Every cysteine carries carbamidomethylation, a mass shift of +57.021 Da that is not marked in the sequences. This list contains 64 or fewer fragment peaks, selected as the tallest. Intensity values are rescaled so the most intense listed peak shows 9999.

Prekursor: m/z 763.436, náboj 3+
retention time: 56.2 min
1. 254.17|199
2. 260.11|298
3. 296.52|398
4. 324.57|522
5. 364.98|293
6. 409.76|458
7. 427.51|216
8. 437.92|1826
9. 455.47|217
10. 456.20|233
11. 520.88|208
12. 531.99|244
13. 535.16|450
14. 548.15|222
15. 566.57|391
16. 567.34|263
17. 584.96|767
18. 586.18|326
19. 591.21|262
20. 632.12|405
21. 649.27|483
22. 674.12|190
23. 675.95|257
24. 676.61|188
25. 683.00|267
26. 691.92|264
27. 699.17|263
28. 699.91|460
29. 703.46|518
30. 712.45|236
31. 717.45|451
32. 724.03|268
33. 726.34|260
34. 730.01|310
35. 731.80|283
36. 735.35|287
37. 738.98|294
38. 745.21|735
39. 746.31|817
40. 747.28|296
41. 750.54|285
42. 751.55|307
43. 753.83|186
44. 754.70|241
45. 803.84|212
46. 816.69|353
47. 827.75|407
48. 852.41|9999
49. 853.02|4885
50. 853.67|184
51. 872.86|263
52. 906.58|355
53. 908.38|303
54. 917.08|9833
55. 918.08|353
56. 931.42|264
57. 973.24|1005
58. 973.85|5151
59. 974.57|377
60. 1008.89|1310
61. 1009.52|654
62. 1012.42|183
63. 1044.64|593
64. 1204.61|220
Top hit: EAAALEPDLSSIHLALGNLLLK (prob. 0.99)
Modified residues: none
Theoretical neutral mass: 2287.2787 Da
Intensity explained: 53%
Backbone bonds with an ion: 7 of 21
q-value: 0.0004
From protein: Tetratricopeptide repeat protein (C8U37_10775, A0A2T5ILK3)
Position in protein: 302-323
Order taken from the database: E1-A2, P7-D8, L9-L20, L21-K22
Annotation:
y2 260.11
y14 2+ 746.31
y16 2+ 852.41
y17 2+ 917.08
y18 2+ 973.85
y19 2+ 1008.89
y20 2+ 1044.64
b5 456.20

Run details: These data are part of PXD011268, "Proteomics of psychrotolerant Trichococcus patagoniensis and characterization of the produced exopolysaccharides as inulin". The sample was obtained from Trichococcus patagoniensis. Sample conditions: strain: DSM 18806T; material: cells; treatment: growth at 30 °C; extract: French press lysate, in-gel tryptic digest; fraction: gel slice b. Digested with trypsin. Acquisition details: instrument LTQ Orbitrap, fragmentation CID. The fragment scans are low resolution (about ±0.5 m/z).